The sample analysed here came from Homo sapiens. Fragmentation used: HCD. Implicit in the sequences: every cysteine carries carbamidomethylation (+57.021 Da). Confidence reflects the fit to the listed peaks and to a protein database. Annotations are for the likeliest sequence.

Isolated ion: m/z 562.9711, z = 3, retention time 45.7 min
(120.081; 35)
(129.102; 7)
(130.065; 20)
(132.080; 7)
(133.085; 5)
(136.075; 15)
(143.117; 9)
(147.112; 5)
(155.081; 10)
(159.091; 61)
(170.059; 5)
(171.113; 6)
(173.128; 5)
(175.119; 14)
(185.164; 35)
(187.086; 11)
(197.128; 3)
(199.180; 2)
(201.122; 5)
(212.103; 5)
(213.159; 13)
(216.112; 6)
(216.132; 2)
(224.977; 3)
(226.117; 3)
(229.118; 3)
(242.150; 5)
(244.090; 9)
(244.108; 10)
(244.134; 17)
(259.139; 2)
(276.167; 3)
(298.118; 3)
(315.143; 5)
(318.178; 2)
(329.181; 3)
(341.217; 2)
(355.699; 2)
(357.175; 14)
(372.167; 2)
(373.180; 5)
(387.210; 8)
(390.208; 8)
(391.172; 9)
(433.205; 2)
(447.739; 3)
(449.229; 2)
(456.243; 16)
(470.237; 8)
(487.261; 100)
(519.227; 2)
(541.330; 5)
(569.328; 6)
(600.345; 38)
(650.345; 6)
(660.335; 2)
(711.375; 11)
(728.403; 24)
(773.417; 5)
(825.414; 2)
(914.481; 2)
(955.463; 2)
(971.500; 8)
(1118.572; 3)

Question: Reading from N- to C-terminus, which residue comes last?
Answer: Arginine, i.e. R.

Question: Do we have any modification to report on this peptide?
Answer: No, none to report.

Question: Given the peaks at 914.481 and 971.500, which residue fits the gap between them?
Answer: A gap of 57.019 fits glycine (G), residue mass 57.021.

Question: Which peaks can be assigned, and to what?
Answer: {"175.119": "y1 +R", "276.167": "y2 +T", "390.208": "y3 +N", "487.261": "y4 +P", "244.134": "y4++", "600.345": "y5 +L", "728.403": "y6 +Q", "914.481": "y7 +W", "971.500": "y8 +G", "1118.572": "y9 +F", "213.159": "b2 +VI", "341.217": "b3 +Q", "456.243": "b4 +D", "569.328": "b5 +I", "773.417": "b7 +FG", "259.139": "y2-NH3", "373.180": "y3-NH3", "470.237": "y4-NH3", "711.375": "y6-NH3", "355.699": "y6-H2O++", "449.229": "y7-NH3++", "185.164": "a2", "541.330": "a5", "201.122": "internal DI-CO", "212.103": "internal PN", "216.112": "internal GW-CO", "229.118": "internal DI", "242.150": "internal IQ", "244.090": "internal QD", "244.108": "internal GW", "315.143": "internal WQ", "318.178": "internal IFG", "357.175": "internal IQD", "372.167": "internal GWQ", "433.205": "internal DIFG", "120.081": "imm F", "159.091": "imm W"}

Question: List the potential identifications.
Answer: VIQDIFGWQLPNTR, high

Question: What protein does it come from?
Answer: Carboxymethylenebutenolidase homolog (CMBL, Q96DG6), residues 47 to 60.

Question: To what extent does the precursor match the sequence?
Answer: The deviation from the calculated m/z of 562.9703 is +1.5 ppm.

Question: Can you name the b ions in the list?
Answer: b2, b3, b4, b5 and b7.

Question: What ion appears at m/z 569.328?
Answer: At m/z 569.328: b5, corresponding to the first 5 residues (VIQDI), charge 1+.